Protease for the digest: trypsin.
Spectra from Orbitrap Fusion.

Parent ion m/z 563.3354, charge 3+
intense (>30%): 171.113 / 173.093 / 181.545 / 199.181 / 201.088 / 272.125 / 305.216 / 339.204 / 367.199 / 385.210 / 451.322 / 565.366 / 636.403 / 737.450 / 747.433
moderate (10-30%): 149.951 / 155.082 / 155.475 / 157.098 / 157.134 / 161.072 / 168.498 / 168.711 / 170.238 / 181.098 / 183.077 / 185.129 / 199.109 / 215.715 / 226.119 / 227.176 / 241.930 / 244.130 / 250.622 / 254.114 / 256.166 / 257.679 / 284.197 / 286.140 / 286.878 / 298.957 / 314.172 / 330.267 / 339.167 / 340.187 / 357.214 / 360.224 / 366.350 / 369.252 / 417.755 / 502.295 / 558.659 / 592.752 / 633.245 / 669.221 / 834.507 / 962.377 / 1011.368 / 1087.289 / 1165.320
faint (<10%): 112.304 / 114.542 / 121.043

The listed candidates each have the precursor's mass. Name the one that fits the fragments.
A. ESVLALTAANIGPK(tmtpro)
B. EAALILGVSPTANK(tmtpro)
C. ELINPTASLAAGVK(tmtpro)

EAALILGVSPTANK(tmtpro), listed as B. Per candidate, the matched b and y ions number 1 for A, 9 for B and 1 for C.

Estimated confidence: firm
Labelled peaks:
  157.10 GV internal
  157.13 AL-CO internal
  171.11 LG internal
  173.09 a_2
  181.10 PT-H2O internal
  183.08 b_2-H2O
  185.13 AL internal
  199.11 PT internal
  199.18 LI-CO internal
  201.09 b_2
  227.18 LI internal
  244.13 a_3
  254.11 b_3-H2O
  256.17 AAL internal
  272.13 b_3
  284.20 ILG internal
  286.14 SPT internal
  305.22 whole tag
  357.21 a_4
  360.22 y_4-H2O++
  367.20 b_4-H2O
  369.25 AALI internal
  385.21 b_4
  417.76 y_5++
  451.32 y_1
  502.30 y_7-NH3++
  565.37 y_2
  636.40 y_3
  737.45 y_4
  834.51 y_5